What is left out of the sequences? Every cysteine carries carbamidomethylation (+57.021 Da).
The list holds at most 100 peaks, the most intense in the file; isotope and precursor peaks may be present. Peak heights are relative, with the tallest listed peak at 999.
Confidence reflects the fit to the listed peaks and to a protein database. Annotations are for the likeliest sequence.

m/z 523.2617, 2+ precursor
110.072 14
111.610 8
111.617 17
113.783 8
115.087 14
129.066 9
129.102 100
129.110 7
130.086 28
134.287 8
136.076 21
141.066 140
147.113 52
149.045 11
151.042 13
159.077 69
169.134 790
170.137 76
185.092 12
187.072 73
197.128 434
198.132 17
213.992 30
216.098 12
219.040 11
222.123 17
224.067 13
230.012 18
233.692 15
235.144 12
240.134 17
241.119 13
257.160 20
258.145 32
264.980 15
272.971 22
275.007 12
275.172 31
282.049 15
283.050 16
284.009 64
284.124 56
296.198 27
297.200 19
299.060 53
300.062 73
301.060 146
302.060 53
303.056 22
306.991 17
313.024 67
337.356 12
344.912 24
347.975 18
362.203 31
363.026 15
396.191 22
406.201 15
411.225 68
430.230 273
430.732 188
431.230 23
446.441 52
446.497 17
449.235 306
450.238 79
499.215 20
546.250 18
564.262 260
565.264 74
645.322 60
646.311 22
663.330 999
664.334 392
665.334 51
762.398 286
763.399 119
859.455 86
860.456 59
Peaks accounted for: 147.113 -> y1; 275.172 -> y2; 362.203 -> y3; 449.235 -> y4; 564.262 -> y5; 663.330 -> y6; 762.398 -> y7; 859.455 -> y8; 430.230 -> y8^2; 187.072 -> b2; 284.124 -> b3; 129.102 -> y1-H2O; 130.086 -> y1-NH3; 257.160 -> y2-H2O; 258.145 -> y2-NH3; 546.250 -> y5-H2O; 645.322 -> y6-H2O; 646.311 -> y6-NH3; 159.077 -> a2; 169.134 -> PV-CO internal; 197.128 -> PV internal; 216.098 -> SQ internal; 296.198 -> PVV internal; 411.225 -> DPVV internal; 170.137 -> PV-CO internal isotope; 198.132 -> PV internal isotope; 430.732 -> y8^2 isotope; 431.230 -> y8^2 2nd isotope; 450.238 -> y4 isotope; 565.264 -> y5 isotope; 664.334 -> y6 isotope; 665.334 -> y6 2nd isotope; 763.399 -> y7 isotope; 860.456 -> y8 isotope
Proposed sequence: ADPVVDSSQK (0.99)
PTMs: none
Molecular formula: C43H72N12O18
Calculated mass: 1044.5088 Da
Matched intensity: 81%
Bond coverage: 8 of 9
Organism: Homo sapiens
Order not shown by the fragments: A1-D2

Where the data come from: Sample from Homo sapiens. Fragmentation: HCD.